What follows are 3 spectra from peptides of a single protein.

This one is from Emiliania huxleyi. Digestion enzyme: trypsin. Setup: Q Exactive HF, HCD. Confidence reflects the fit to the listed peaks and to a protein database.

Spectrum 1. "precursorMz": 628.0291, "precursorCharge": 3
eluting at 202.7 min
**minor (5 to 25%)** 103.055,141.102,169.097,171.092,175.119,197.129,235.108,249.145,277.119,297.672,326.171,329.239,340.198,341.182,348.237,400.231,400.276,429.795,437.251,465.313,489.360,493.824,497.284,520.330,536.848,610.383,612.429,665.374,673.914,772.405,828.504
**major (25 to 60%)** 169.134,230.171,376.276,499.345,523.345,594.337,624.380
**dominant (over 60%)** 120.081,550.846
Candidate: (+229.16)-VAVLTDFEIAPPPAGR (prob. 99%)
Fragment annotation: {"120.081": "immonium F", "230.171": "cleaved tag", "594.337": "y_6", "499.345": "b_3", "828.504": "b_6", "400.276": "b_2", "400.231": "y_4", "612.429": "b_4", "497.284": "y_5", "249.145": "y_5(2+)", "665.374": "y_7", "175.119": "y_1", "277.119": "int(FE)", "297.672": "y_6(2+)", "141.102": "int(AP-CO)", "169.097": "int(AP)", "329.239": "b_1"}

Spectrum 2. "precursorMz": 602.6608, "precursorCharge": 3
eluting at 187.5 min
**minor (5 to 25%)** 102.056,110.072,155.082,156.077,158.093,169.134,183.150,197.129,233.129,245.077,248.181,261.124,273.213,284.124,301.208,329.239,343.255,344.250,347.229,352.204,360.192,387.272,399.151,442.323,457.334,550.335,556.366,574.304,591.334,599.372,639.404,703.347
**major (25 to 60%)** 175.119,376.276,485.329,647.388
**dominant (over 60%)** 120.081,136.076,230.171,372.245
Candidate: (+229.16)-AALPGEDEFPYVIR (prob. 99%)
Fragment annotation: {"230.171": "cleaved tag", "120.081": "immonium F", "136.076": "immonium Y", "372.245": "b_2", "485.329": "b_3", "647.388": "y_5", "175.119": "y_1", "301.208": "b_1", "261.124": "int(PY)", "155.082": "int(PG)", "399.151": "int(PGED)", "233.129": "int(PY-CO)", "102.056": "immonium E", "550.335": "y_4", "245.077": "int(ED)", "457.334": "a_3", "344.250": "a_2", "284.124": "int(PGE)", "360.192": "int(PYV)", "387.272": "y_3", "639.404": "b_5", "158.093": "y_1-NH3", "273.213": "a_1"}

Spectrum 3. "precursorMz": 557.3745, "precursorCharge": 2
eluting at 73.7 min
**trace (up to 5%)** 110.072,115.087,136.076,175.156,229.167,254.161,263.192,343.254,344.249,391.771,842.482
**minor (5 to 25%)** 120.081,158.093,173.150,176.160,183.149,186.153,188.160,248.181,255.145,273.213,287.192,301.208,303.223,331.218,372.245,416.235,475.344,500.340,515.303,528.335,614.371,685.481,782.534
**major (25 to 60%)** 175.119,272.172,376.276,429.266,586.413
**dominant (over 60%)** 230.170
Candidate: (+229.16)-AAGVPLK(+229.16) (prob. 95%)
Fragment annotation: {"230.170": "cleaved tag", "376.276": "y_1", "429.266": "b_3", "586.413": "y_3", "301.208": "b_1", "528.335": "b_4", "273.213": "a_1", "500.340": "a_4", "372.245": "b_2", "685.481": "y_4", "344.249": "a_2"}

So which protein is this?
polyribonucleotide nucleotidyltransferase (EMIHUDRAFT_465631, R1BEI3).

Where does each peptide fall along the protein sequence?
AALPGEDEFPYVIR (565-578), AAGVPLK (604-610), VAVLTDFEIAPPPAGR (783-798).

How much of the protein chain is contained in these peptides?
5%, that is 37 of 798 residues.